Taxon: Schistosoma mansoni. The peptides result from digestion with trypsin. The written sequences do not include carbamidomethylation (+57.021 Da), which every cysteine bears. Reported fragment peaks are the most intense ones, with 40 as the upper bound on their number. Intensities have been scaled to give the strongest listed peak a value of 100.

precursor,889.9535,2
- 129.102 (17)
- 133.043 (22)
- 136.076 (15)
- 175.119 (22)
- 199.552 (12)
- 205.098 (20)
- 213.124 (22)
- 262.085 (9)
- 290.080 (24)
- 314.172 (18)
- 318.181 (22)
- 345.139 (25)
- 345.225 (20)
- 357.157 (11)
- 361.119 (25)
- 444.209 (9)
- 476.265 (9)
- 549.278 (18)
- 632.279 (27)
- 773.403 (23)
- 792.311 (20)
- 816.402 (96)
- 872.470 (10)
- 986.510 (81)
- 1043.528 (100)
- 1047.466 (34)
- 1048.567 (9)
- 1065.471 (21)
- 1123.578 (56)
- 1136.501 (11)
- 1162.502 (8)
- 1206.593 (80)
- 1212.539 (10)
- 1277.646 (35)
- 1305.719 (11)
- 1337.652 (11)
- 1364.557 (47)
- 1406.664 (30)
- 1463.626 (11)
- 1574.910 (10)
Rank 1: (ac)-AVTQDVHNVNWQLGR
Est. probability: 0.99
Modifications: acetylation on the N-terminus
Formula: C77H119N25O24
Theoretical neutral mass: 1777.8860 Da
Precursor error: +3.6 ppm
Bonds covered: 9 of 14
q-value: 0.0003
From protein: Acetyl-CoA carboxylase (A0A3Q0KKN1)
Protein positions: 2-16
Species: Schistosoma mansoni
Order not fixed by the main ion series: A1-V2, D5-V6, N10-Q12, L13-G14
Fragment assignments: y1 (175.12), b2 (213.12), b3 (314.17), internal-TQD (345.14), y3 (345.23), internal-VTQD (444.21), y6 (773.40), y7 (872.47), y8 (986.51), y9 (1123.58), y11 (1337.65)
Apparently also in the isolation window: GFLVSDDGVVCPECAR/2 at m/z 890.90, with b2 (205.10), b3 (318.18), y5 (632.28), y6 (792.31), y9 (1047.47), y10 (1162.50), y12 (1364.56), y13 (1463.63)